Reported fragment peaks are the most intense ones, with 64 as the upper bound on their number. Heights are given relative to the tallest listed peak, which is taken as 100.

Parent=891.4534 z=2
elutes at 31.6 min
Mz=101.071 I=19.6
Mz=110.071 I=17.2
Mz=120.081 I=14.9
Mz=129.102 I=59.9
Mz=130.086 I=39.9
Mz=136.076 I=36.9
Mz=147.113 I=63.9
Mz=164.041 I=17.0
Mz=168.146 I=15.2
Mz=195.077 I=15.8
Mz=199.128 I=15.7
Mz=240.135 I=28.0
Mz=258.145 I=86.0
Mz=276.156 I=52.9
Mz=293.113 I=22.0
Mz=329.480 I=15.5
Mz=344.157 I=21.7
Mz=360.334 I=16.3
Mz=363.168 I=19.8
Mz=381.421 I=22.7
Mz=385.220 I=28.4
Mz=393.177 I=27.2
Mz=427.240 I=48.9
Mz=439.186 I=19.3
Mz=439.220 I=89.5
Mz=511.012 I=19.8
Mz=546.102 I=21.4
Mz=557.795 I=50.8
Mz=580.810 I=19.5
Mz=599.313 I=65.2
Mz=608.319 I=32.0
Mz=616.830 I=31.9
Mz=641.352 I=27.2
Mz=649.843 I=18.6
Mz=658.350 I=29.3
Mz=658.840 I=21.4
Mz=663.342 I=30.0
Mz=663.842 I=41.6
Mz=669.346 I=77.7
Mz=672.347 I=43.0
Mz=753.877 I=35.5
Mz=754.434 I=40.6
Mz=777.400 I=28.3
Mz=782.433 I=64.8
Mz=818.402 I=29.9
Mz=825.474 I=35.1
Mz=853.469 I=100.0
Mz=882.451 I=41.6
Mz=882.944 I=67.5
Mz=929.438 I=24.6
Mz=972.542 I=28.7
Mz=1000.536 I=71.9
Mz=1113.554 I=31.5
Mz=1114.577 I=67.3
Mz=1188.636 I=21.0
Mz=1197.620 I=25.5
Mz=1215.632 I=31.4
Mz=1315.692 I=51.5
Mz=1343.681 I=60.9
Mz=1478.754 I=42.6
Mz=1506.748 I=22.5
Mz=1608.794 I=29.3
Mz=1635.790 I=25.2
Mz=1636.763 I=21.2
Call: IDRFHLAFNTQYEK (prob. 0.99)
Modifications: none; Molecular formula: C82H120N22O23; Calculated monoisotopic mass: 1780.8897 Da; Precursor error: +1.4 ppm; Share of listed intensity explained: 83%; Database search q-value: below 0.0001
Interpreted peaks: imm Q at 101.071, imm H at 110.071, imm F at 120.081, y1-H2O at 129.102, y1-NH3 at 130.086, imm Y at 136.076, y1 at 147.113, y2-H2O at 258.145, y2 at 276.156, YE internal at 293.113, NTQ internal at 344.157, FNT internal at 363.168, b3 at 385.220, TQY internal at 393.177, b7++ at 427.240, y3 at 439.220, b9++ at 557.795, b10-H2O++ at 599.313, b10++ at 608.319, a5 at 641.352, b11-H2O++ at 663.342, b11-NH3++ at 663.842, b5 at 669.346, b11++ at 672.347, b12++ at 753.877, a6 at 754.434, y12++ at 777.400, b6 at 782.433, b13++ at 818.402, a7 at 825.474, b7 at 853.469, precursor-H2O++ at 882.451, precursor-NH3++ at 882.944, y7 at 929.438, a8 at 972.542, b8 at 1000.536, y9 at 1113.554, b9 at 1114.577, b10-H2O at 1197.620, b10 at 1215.632, a11 at 1315.692, b11 at 1343.681, a12 at 1478.754, b12 at 1506.748, b13 at 1635.790

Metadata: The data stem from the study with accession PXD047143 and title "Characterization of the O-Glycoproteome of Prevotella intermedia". Sample origin: Prevotella intermedia ATCC 25611 = DSM 20706. Proteins were proteolysed with trypsin. Analysis was carried out on Orbitrap Fusion Lumos.